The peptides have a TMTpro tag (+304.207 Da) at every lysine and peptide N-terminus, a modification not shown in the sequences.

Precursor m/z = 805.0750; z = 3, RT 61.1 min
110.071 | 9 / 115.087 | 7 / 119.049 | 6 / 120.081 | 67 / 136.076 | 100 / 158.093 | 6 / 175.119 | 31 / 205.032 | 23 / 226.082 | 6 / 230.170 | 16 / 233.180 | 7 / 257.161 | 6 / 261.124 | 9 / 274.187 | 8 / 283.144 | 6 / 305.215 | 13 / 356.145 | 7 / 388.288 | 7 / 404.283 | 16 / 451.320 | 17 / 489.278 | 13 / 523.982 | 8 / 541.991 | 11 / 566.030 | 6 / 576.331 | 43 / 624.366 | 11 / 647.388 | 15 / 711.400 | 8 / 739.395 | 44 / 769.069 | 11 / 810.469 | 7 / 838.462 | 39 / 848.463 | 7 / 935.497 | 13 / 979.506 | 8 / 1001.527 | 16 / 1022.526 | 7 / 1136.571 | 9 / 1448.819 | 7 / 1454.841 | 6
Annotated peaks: 175.119 -> y1 | 274.187 -> y2 | 647.388 -> y5 | 848.463 -> y7 | 935.497 -> y8 | 1022.526 -> y9 | 1136.571 -> y10 | 404.283 -> b1 | 576.331 -> b3 | 739.395 -> b4 | 838.462 -> b5 | 1001.527 -> b6 | 158.093 -> y1-NH3 | 257.161 -> y2-NH3 | 711.400 -> a4 | 810.469 -> a5 | 261.124 -> internal PY | 120.081 -> imm(F) | 136.076 -> imm(Y) | 305.215 -> cleaved tag
Call: VGDYVYFENSSSNPYLVR 0.99
Formula: C104[13C]7H162N24[15N]2O34
Calculated monoisotopic mass: 2412.1922 Da
Error: +4.5 ppm
Intensity explained: 71%
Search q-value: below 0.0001
From protein: Metastasis-associated protein MTA2 (MTA2, O94776)
Residues: 8-25
Organism: Homo sapiens
Precursor neutral mass: 2412.203 Da
Order not fixed by the main ion series: G2-D3, F7-E8, S12-N13, P14-L16

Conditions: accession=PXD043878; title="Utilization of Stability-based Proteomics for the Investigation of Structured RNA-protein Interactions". Species sampled: Homo sapiens. The sample: strain: LNCaP; material: nuclear lysate. Peptides were generated by digestion with trypsin. MS/MS on Orbitrap Exploris 480, fragmentation by HCD.